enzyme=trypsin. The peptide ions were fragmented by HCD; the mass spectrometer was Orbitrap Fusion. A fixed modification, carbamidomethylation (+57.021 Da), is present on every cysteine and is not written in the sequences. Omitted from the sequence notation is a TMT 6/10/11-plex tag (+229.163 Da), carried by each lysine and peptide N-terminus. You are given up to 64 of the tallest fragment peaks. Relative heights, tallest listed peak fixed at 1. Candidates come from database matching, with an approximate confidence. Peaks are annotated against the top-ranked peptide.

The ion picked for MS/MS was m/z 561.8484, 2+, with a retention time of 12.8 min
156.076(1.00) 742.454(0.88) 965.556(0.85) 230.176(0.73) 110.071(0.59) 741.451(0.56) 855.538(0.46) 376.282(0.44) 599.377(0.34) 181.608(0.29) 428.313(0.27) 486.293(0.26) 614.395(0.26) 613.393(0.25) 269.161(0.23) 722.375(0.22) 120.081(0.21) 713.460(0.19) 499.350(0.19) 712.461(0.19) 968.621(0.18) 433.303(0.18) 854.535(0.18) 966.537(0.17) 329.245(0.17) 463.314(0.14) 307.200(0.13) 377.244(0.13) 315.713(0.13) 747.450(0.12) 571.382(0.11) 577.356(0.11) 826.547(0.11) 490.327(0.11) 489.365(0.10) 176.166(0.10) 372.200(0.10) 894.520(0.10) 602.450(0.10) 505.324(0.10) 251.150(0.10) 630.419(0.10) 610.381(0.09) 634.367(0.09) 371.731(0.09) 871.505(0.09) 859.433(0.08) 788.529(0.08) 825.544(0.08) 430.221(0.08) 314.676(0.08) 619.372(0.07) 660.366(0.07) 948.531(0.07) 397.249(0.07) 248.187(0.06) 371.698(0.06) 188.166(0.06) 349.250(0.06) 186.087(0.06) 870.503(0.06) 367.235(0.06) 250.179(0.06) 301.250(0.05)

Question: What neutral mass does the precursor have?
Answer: By the relation M = (m/z − 1.00728) × 2, M is 1121.682 Da.

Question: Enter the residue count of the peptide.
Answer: Peptide length = 8 residues.

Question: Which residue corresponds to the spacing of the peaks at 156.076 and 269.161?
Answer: The match is leucine or isoleucine (L/I): gap 113.085, residue mass 113.084.

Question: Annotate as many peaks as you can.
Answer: 156.076 y1 +H, 269.161 y2 +I, 329.245 b1 +V, 428.313 b2 +V, 499.350 b3 +A, 613.393 b4 +N, 741.451 b5 +Q, 854.535 b6 +I, 251.150 y2-H2O, 301.250 a1, 713.460 a5, 826.547 a6, 110.071 Imm-H

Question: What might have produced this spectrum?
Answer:
* VVANQIIH [0.99]

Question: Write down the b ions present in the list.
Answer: b1, b2, b3, b4, b5 and b6.

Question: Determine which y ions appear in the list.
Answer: y1 and y2.

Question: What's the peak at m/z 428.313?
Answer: The peak at m/z 428.313 comes from b2, that is, the first 2 residues (VV), charge 1+.